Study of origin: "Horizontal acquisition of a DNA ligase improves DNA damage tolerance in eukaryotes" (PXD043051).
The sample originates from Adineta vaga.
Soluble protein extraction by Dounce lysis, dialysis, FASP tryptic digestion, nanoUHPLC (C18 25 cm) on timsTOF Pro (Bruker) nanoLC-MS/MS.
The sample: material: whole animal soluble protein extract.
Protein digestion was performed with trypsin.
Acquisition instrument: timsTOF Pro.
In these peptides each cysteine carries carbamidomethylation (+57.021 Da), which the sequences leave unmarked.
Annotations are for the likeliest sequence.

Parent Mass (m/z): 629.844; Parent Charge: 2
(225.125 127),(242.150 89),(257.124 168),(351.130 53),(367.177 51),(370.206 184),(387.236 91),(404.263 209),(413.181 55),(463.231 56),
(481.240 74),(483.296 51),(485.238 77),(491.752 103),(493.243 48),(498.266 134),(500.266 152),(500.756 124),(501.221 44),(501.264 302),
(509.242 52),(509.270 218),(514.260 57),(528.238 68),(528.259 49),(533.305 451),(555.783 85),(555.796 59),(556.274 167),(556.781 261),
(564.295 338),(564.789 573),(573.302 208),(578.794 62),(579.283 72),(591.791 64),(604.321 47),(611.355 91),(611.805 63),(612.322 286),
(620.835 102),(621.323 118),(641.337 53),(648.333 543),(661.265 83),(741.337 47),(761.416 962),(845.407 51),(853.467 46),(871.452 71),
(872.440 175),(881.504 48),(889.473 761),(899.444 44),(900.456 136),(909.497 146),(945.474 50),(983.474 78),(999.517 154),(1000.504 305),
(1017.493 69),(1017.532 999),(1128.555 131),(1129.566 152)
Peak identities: 1017.532 (y8), 761.416 (y6), 889.473 (y7), 564.789 (y9-17^2+), 648.333 (y5), 533.305 (y4), 564.295 (y9-18^2+), 1000.504 (y8-17), 509.270 (y8^2+), 404.263 (y3), 573.302 (y9^2+), 370.206 (b3), 872.440 (y7-17), 257.124 (int(QQ)), 999.517 (y8-18), 500.266 (y8-18^2+), 1129.566 (y9-17 isotope), 498.266 (b4), 1128.555 (y9-17), 225.125 (b2-17), 500.756 (y8-17^2+), 621.323 (prec-17^2+), 620.835 (prec-18^2+), 611.355 (b5), 387.236 (y3-17), 242.150 (b2), 485.238 (int(QQLD)), 481.240 (b4-17), 871.452 (y7-18)
Proposed sequence: LQQQLDETKR
ID confidence: confident, 99%
Modified residues: none; Explained intensity: 72%; Bond coverage: 7 of 9; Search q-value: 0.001